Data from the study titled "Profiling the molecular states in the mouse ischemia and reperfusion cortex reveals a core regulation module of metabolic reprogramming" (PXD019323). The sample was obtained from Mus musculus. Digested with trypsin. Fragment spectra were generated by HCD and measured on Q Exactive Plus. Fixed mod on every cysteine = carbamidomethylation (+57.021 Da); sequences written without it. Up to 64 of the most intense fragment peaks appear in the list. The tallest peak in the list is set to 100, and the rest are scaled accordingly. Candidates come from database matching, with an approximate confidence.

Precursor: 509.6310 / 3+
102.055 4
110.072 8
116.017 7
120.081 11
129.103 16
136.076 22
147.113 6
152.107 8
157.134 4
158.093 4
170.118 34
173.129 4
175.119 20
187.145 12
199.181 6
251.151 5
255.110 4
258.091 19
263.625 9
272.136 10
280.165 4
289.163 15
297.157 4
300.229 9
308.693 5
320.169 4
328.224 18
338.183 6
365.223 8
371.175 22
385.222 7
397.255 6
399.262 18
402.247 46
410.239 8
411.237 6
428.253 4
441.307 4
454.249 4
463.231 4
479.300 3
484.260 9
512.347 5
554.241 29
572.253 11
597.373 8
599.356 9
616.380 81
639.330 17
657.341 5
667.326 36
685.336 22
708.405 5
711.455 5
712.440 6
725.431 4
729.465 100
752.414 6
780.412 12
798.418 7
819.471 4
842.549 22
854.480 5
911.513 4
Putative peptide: EGKPCIIIK[+86.0368]LNR
Confidence: 90%
Runners-up: none in contention
PTMs: hydroxyisobutyrylation on K9; Precursor error: +4.0 ppm; Share of listed intensity explained: 65%; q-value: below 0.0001; From protein: Sodium/potassium-transporting ATPase subunit beta-1 (Atp1b1, P14094); Taxon: Mus musculus; Measured neutral mass: 1525.871 Da
Marked peaks:
175.12	y1
289.16	y2
402.25	y3
616.38	y4
308.69	y4^2
729.47	y5
842.55	y6
572.25	b5
685.34	b6
798.42	b7
911.51	b8
158.09	y1-17
272.14	y2-17
385.22	y3-17
599.36	y4-17
712.44	y5-17
297.16	b3-18
554.24	b5-18
667.33	b6-18
780.41	b7-18
102.06	a1
657.34	a6
258.09	PC internal
300.23	IK[+86.0368]-28 internal
328.22	IK[+86.0368] internal
371.18	PCI internal
441.31	IIK[+86.0368] internal
484.26	PCII internal